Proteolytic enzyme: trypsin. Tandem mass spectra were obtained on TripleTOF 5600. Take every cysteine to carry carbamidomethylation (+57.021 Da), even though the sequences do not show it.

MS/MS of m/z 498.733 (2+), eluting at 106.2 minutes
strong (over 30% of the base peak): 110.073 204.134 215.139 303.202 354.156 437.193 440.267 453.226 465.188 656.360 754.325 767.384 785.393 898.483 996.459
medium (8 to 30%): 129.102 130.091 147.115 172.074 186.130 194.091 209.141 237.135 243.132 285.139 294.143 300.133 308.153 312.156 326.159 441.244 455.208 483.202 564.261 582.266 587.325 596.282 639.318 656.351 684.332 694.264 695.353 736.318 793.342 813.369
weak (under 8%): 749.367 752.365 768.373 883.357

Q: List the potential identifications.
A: LES(ph)FHVGK (0.99)

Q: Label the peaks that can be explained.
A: imm. H 110.073, y1-H2O 129.102, y1 147.115, y2 204.134, a2 215.139, b2 243.132, y3 303.202, b3-H3PO4 312.156, y4 440.267, y5 587.325, b5-H3PO4 596.282, y6-H3PO4 656.351, b5 694.264, b6-H3PO4 695.353, y6-H2O 736.318, b7-H3PO4 752.365, y6 754.325, y7-H3PO4 785.393, b6 793.342, y7 883.357, precursor 996.459

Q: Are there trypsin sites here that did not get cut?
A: No.

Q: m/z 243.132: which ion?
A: That peak, m/z 243.132, is b2: the first 2 residues (LE), charge 1+.